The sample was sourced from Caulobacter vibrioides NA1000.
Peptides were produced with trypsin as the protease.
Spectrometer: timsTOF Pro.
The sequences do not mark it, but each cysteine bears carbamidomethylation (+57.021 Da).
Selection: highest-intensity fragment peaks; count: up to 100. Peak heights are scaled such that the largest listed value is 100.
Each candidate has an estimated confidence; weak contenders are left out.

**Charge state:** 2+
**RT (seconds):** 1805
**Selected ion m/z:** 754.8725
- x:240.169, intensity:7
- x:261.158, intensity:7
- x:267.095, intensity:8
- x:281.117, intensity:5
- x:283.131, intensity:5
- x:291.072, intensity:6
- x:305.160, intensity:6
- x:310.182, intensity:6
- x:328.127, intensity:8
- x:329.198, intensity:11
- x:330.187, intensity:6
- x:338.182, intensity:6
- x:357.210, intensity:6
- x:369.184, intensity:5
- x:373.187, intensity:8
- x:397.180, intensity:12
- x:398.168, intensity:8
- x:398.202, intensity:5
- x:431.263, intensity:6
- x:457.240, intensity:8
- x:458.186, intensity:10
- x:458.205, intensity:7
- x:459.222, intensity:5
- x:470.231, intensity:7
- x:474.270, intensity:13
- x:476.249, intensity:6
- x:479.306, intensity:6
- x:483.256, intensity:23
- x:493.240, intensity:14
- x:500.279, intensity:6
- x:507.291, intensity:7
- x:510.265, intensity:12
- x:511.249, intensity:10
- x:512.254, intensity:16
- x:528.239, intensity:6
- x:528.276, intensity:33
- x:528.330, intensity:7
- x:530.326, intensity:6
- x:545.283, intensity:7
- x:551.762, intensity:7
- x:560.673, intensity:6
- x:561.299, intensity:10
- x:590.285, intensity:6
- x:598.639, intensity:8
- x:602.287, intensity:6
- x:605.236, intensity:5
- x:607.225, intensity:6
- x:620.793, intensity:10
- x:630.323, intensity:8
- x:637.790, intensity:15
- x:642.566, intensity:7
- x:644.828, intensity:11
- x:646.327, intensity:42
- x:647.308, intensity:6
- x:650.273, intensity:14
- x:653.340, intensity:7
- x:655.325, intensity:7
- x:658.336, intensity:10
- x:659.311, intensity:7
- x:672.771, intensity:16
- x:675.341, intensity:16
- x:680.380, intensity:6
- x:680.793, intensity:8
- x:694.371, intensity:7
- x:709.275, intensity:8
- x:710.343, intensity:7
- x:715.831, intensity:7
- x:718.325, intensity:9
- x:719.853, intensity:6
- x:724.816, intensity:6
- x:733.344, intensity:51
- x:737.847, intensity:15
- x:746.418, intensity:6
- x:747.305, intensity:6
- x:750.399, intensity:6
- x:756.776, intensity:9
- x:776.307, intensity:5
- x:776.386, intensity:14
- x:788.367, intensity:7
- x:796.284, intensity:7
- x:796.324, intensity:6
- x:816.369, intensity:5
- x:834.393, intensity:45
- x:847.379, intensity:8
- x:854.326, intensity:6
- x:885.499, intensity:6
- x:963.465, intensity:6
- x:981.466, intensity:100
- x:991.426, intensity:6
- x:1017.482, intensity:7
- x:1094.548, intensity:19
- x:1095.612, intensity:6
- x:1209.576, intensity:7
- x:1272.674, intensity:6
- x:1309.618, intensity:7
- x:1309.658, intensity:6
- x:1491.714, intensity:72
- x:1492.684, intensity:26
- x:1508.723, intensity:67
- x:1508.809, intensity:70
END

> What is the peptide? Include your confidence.
AQTNIFTSGDIRGE
ID confidence: confident

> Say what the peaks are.
b4-H2O 397.180, b4-NH3 398.168, y4-NH3 457.240, y4 474.270, internal TNIF 476.249, b5-H2O 510.265, b5-NH3 511.249, b5 528.276, y6 646.327, y12²⁺ 655.325, b6 675.341, y13-H2O²⁺ 710.343, y7 733.344, b7 776.386, y8-H2O 816.369, y8 834.393, y9-H2O 963.465, y9 981.466, b10-H2O 1017.482, y10 1094.548, y12 1309.658

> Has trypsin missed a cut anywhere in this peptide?
Missed after R12; count 1.

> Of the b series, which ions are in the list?
b5, b6 and b7.

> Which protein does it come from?
Thiol:disulfide interchange protein dsbA (CCNA_00379, A0A0H3C562), residues 116 to 129.

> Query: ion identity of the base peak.
Assignment for m/z 981.466: y9, i.e. the last 9 residues (FTSGDIRGE), charge 1+.